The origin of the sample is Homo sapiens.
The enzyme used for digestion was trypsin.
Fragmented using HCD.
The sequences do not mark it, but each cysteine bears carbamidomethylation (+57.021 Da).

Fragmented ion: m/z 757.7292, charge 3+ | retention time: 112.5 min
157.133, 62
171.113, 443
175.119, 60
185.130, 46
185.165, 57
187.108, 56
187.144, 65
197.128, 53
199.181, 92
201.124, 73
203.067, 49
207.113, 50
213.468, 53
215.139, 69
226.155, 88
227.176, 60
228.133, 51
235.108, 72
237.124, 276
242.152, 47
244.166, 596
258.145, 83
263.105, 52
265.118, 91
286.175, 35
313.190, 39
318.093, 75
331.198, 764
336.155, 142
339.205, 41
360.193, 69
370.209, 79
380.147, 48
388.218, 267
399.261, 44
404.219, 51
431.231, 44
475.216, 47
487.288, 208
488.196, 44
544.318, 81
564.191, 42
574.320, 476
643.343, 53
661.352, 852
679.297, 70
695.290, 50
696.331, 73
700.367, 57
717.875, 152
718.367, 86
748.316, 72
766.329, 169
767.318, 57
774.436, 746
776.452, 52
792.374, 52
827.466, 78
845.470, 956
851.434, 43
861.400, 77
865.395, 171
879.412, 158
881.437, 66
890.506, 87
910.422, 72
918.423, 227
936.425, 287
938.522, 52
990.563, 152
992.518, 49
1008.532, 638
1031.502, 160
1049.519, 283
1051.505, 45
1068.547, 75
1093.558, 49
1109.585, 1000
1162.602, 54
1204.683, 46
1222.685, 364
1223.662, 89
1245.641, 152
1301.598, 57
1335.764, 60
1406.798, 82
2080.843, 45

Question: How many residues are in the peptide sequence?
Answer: 22 residues in total.

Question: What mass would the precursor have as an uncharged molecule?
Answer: Applying (m/z − 1.00728) × 3 yields 2270.166 Da.

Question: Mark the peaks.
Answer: 157.13 is internal LA-CO, 171.11 is b2, 185.13 is internal LA, 187.11 is internal SV, 187.14 is internal TL-CO, 197.13 is internal TL-H2O, 199.18 is internal LI-CO, 201.12 is internal IS, 203.07 is internal SD, 207.11 is internal YA-CO, 215.14 is internal TL, 226.16 is y2-H2O, 227.18 is internal LI, 235.11 is internal YA, 237.12 is internal YT-CO, 244.17 is y2, 258.15 is b3, 265.12 is internal YT, 286.18 is internal TLA, 313.19 is y3-H2O, 318.09 is internal SDN(+0.98), 331.20 is y3, 336.16 is internal TYA, 370.21 is y4-H2O, 380.15 is internal N(+0.98)YT, 388.22 is y4, 399.26 is internal TLAL, 487.29 is y5, 488.20 is b5, 574.32 is y6, 643.34 is y7-H2O, 661.35 is y7, 774.44 is y8, 827.47 is y9-H2O, 845.47 is y9, 865.40 is b8, 918.42 is b9-H2O, 936.43 is b9, 1008.53 is y10, 1031.50 is b10-H2O, 1049.52 is b10, 1109.59 is y11, 1162.60 is b11, 1245.64 is b12-H2O, 1335.76 is y13, 1406.80 is y14

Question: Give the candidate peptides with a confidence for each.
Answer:
* GISDN(+0.98)YTLALITYALSSVGSPK [99%]

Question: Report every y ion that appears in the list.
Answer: y2, y3, y4, y5, y6, y7, y8, y9, y10, y11, y13 and y14.